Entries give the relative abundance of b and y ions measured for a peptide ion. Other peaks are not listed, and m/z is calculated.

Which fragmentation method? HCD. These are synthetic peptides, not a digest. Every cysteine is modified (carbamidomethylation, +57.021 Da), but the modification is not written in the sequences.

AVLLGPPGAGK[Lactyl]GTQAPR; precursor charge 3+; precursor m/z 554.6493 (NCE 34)
moz:171.113, intensity:629, assignment:b2
moz:175.119, intensity:300, assignment:y1
moz:236.137, intensity:15, assignment:y4 2+
moz:272.172, intensity:310, assignment:y2
moz:284.197, intensity:614, assignment:b3
moz:315.172, intensity:31, assignment:y6 2+
moz:343.209, intensity:179, assignment:y3
moz:397.281, intensity:32, assignment:b4
moz:415.230, intensity:22, assignment:y7 2+
moz:454.302, intensity:50, assignment:b5
moz:471.267, intensity:200, assignment:y4
moz:479.259, intensity:20, assignment:y9 2+
moz:556.296, intensity:494, assignment:y11 2+
moz:572.315, intensity:174, assignment:y5
moz:604.823, intensity:999, assignment:y12 2+
moz:629.337, intensity:965, assignment:y6
moz:633.333, intensity:130, assignment:y13 2+
moz:705.429, intensity:37, assignment:b8
moz:776.466, intensity:26, assignment:b9
moz:829.453, intensity:123, assignment:y7
moz:886.474, intensity:369, assignment:y8
moz:957.511, intensity:103, assignment:y9
moz:1014.533, intensity:315, assignment:y10
moz:1111.585, intensity:938, assignment:y11
moz:1265.660, intensity:41, assignment:y13

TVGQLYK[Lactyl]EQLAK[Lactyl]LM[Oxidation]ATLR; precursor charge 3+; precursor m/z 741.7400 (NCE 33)
moz:175.119, intensity:325, assignment:y1
moz:201.123, intensity:490, assignment:b2
moz:258.145, intensity:66, assignment:b3
moz:288.203, intensity:200, assignment:y2
moz:304.165, intensity:19, assignment:y5 2+
moz:360.707, intensity:83, assignment:y6 2+
moz:386.203, intensity:200, assignment:b4
moz:389.251, intensity:222, assignment:y3
moz:431.737, intensity:81, assignment:b7 2+
moz:460.288, intensity:492, assignment:y4
moz:460.765, intensity:132, assignment:y7 2+
moz:496.284, intensity:78, assignment:y8 2+
moz:499.287, intensity:192, assignment:b5
moz:552.826, intensity:31, assignment:y9 2+
moz:560.288, intensity:33, assignment:b9 2+
moz:607.323, intensity:785, assignment:y5
moz:616.830, intensity:22, assignment:b10 2+
moz:662.351, intensity:233, assignment:b6
moz:720.407, intensity:999, assignment:y6
moz:862.467, intensity:142, assignment:b7
moz:920.523, intensity:792, assignment:y7
moz:991.560, intensity:915, assignment:y8
moz:1104.645, intensity:317, assignment:y9
moz:1119.568, intensity:234, assignment:b9
moz:1232.703, intensity:147, assignment:y10
moz:1303.689, intensity:124, assignment:b11
moz:1361.746, intensity:118, assignment:y11
moz:1561.862, intensity:35, assignment:y12

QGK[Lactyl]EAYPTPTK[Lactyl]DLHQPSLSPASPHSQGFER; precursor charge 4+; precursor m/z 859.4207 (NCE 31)
moz:175.119, intensity:620, assignment:y1
moz:186.087, intensity:178, assignment:b2
moz:226.119, intensity:56, assignment:y3 2+
moz:304.162, intensity:14, assignment:y2
moz:362.175, intensity:122, assignment:y6 2+
moz:386.203, intensity:918, assignment:b3
moz:430.704, intensity:158, assignment:y7 2+
moz:451.230, intensity:77, assignment:y3
moz:479.230, intensity:627, assignment:y8 2+
moz:508.251, intensity:29, assignment:y4
moz:515.246, intensity:233, assignment:b4
moz:522.747, intensity:85, assignment:y9 2+
moz:522.753, intensity:85, assignment:b9 2+
moz:525.263, intensity:148, assignment:b13 3+
moz:573.277, intensity:123, assignment:b10 2+
moz:586.283, intensity:139, assignment:b5
moz:606.791, intensity:999, assignment:y11 2+
moz:621.303, intensity:305, assignment:y17 3+
moz:636.310, intensity:51, assignment:y5
moz:650.307, intensity:766, assignment:y12 2+
moz:673.335, intensity:156, assignment:b11 2+
moz:706.849, intensity:211, assignment:y13 2+
moz:723.342, intensity:304, assignment:y6
moz:730.849, intensity:64, assignment:b12 2+
moz:749.346, intensity:200, assignment:b6
moz:787.391, intensity:73, assignment:b13 2+
moz:798.892, intensity:872, assignment:y15 2+
moz:830.079, intensity:703, assignment:y22 3+
moz:855.920, intensity:386, assignment:b14 2+
moz:863.761, intensity:127, assignment:y23 3+
moz:896.112, intensity:858, assignment:y24 3+
moz:931.451, intensity:45, assignment:y17 2+
moz:947.447, intensity:23, assignment:b8
moz:950.467, intensity:160, assignment:y25 3+
moz:957.454, intensity:564, assignment:y8
moz:987.993, intensity:97, assignment:y18 2+
moz:1044.486, intensity:204, assignment:y9
moz:1044.500, intensity:204, assignment:b9
moz:1044.507, intensity:204, assignment:b28 3+
moz:1045.506, intensity:402, assignment:y19 2+
moz:1112.050, intensity:46, assignment:b19 2+
moz:1115.523, intensity:92, assignment:y10
moz:1196.095, intensity:26, assignment:b21 2+
moz:1212.576, intensity:987, assignment:y11
moz:1244.614, intensity:372, assignment:y22 2+
moz:1295.138, intensity:219, assignment:y23 2+
moz:1299.608, intensity:376, assignment:y12
moz:1343.665, intensity:153, assignment:y24 2+
moz:1356.667, intensity:29, assignment:b24 2+
moz:1412.692, intensity:22, assignment:y13
moz:1596.776, intensity:234, assignment:y15
moz:1724.835, intensity:26, assignment:y16
moz:1861.894, intensity:37, assignment:y17

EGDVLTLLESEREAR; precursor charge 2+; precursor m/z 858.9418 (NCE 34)
moz:175.119, intensity:597, assignment:y1
moz:246.156, intensity:513, assignment:y2
moz:302.098, intensity:335, assignment:b3
moz:375.199, intensity:116, assignment:y3
moz:401.167, intensity:109, assignment:b4
moz:495.254, intensity:45, assignment:y8 2+
moz:514.251, intensity:35, assignment:b5
moz:531.300, intensity:169, assignment:y4
moz:551.796, intensity:41, assignment:y9 2+
moz:602.320, intensity:101, assignment:y10 2+
moz:615.298, intensity:68, assignment:b6
moz:658.862, intensity:92, assignment:y11 2+
moz:708.396, intensity:999, assignment:y12 2+
moz:728.383, intensity:80, assignment:b7
moz:747.374, intensity:240, assignment:y6
moz:765.910, intensity:60, assignment:y13 2+
moz:794.420, intensity:251, assignment:y14 2+
moz:841.467, intensity:258, assignment:b8
moz:876.417, intensity:87, assignment:y7
moz:989.501, intensity:88, assignment:y8
moz:1102.585, intensity:78, assignment:y9
moz:1186.584, intensity:436, assignment:b11
moz:1203.633, intensity:178, assignment:y10
moz:1316.717, intensity:80, assignment:y11
moz:1342.685, intensity:54, assignment:b12
moz:1471.728, intensity:270, assignment:b13
moz:1542.765, intensity:162, assignment:b14

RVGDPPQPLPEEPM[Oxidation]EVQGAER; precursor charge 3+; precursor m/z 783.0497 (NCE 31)
moz:157.103, intensity:81, assignment:b3 2+
moz:175.119, intensity:391, assignment:y1
moz:263.143, intensity:40, assignment:b5 2+
moz:304.162, intensity:67, assignment:y2
moz:311.669, intensity:134, assignment:b6 2+
moz:375.698, intensity:289, assignment:b7 2+
moz:424.225, intensity:210, assignment:b8 2+
moz:428.225, intensity:620, assignment:b4
moz:432.220, intensity:121, assignment:y4
moz:480.767, intensity:102, assignment:b9 2+
moz:516.743, intensity:232, assignment:y9 2+
moz:525.278, intensity:196, assignment:b5
moz:529.293, intensity:45, assignment:b10 2+
moz:560.279, intensity:54, assignment:y5
moz:593.814, intensity:31, assignment:b11 2+
moz:622.331, intensity:242, assignment:b6
moz:658.336, intensity:4, assignment:b12 2+
moz:659.347, intensity:150, assignment:y6
moz:694.312, intensity:115, assignment:y12 2+
moz:750.389, intensity:999, assignment:b7
moz:788.390, intensity:104, assignment:y7
moz:799.380, intensity:24, assignment:y14 2+
moz:935.425, intensity:67, assignment:y8
moz:960.462, intensity:32, assignment:y17 2+
moz:960.526, intensity:244, assignment:b9
moz:1032.478, intensity:300, assignment:y9
moz:1046.486, intensity:18, assignment:y19 2+
moz:1161.521, intensity:3, assignment:y10
moz:1186.621, intensity:20, assignment:b11
moz:1290.563, intensity:6, assignment:y11
moz:1315.664, intensity:42, assignment:b12
moz:1387.616, intensity:175, assignment:y12

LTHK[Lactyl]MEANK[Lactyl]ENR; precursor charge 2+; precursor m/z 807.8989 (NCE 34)
moz:175.119, intensity:79, assignment:y1
moz:215.139, intensity:17, assignment:b2
moz:289.162, intensity:135, assignment:y2
moz:352.198, intensity:244, assignment:b3
moz:418.204, intensity:52, assignment:y3
moz:532.245, intensity:7, assignment:y8 2+
moz:552.314, intensity:159, assignment:b4
moz:618.321, intensity:55, assignment:y4
moz:632.304, intensity:24, assignment:y9 2+
moz:683.354, intensity:47, assignment:b5
moz:700.833, intensity:491, assignment:y10 2+
moz:732.363, intensity:115, assignment:y5
moz:751.357, intensity:81, assignment:y11 2+
moz:803.401, intensity:259, assignment:y6
moz:812.397, intensity:39, assignment:b6
moz:883.434, intensity:21, assignment:b7
moz:932.443, intensity:407, assignment:y7
moz:997.477, intensity:17, assignment:b8
moz:1063.484, intensity:999, assignment:y8
moz:1197.593, intensity:12, assignment:b9
moz:1263.600, intensity:711, assignment:y9
moz:1326.636, intensity:13, assignment:b10
moz:1400.659, intensity:80, assignment:y10
moz:1501.706, intensity:7, assignment:y11